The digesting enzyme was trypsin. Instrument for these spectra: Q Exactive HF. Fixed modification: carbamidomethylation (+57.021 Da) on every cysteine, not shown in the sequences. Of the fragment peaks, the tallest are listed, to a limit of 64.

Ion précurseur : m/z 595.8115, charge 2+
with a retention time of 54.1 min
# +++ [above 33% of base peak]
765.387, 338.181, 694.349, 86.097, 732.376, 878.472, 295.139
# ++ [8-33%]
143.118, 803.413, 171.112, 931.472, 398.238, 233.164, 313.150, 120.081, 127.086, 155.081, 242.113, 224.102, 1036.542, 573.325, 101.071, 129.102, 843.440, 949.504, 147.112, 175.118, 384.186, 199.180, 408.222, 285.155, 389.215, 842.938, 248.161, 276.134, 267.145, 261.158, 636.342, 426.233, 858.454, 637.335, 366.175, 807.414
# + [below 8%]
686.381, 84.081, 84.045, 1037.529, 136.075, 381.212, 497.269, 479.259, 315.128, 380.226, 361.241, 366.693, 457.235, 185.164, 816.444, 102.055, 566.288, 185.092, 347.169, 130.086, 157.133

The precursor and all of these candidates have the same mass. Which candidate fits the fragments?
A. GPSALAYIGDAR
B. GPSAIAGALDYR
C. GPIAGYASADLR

Answer: B
Per candidate, the matched b and y ions number 11 for A, 14 for B and 3 for C.

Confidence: secure
Peaks accounted for: 175.118: y(1), 338.181: y(2), 566.288: y(4), 637.335: y(5), 694.349: y(6), 765.387: y(7), 878.472: y(8), 949.504: y(9), 1036.542: y(10), 155.081: b(2), 242.113: b(3), 313.150: b(4), 426.233: b(5), 497.269: b(6), 224.102: b(3)-H2O, 295.139: b(4)-H2O, 408.222: b(5)-H2O, 479.259: b(6)-H2O, 127.086: a(2), 285.155: a(4), 398.238: a(5), 185.092: int. PS, 86.097: imm(L/I), 136.075: imm(Y)